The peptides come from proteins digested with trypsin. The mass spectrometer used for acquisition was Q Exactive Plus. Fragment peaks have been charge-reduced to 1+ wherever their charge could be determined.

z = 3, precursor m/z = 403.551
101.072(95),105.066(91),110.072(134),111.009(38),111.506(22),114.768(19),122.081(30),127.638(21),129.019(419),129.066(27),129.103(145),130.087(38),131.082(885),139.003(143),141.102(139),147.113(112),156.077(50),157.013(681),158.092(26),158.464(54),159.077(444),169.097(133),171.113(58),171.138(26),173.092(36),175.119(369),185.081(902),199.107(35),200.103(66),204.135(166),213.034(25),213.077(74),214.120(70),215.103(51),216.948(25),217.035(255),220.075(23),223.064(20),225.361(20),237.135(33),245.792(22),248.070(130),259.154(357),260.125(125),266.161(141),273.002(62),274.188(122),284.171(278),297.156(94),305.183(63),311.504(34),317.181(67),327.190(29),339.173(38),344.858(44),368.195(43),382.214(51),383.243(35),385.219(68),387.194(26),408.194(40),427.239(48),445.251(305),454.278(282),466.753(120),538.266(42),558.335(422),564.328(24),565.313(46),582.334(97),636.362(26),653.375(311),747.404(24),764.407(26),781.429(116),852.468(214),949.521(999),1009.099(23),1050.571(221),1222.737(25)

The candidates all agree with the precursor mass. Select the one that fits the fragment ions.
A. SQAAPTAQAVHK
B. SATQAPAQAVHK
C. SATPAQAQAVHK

Chosen: C (SATPAQAQAVHK). The counts of b and y ions that match are 7 for A, 11 for B and 13 for C.

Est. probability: 99%
Fragment matches:
* 101.072 = imm Q
* 110.072 = imm H
* 129.103 = y1-H2O
* 130.087 = y1-NH3
* 131.082 = a2
* 141.102 = int. PA-CO
* 147.113 = y1
* 159.077 = b2
* 169.097 = int. PA
* 171.113 = int. AV
* 173.092 = int. AT
* 199.107 = int. TP
* 200.103 = int. AQ
* 237.135 = int. VH
* 260.125 = b3
* 266.161 = y2-H2O
* 284.171 = y2
* 297.156 = int. PAQ
* 317.181 = y9 3+
* 327.190 = y6 2+
* 368.195 = int. PAQA
* 383.243 = y3
* 454.278 = y4
* 466.753 = y9-NH3 2+
* 538.266 = b6-H2O
* 565.313 = y5-NH3
* 582.334 = y5
* 653.375 = y6
* 764.407 = y7-NH3
* 781.429 = y7
* 852.468 = y8
* 949.521 = y9
* 1050.571 = y10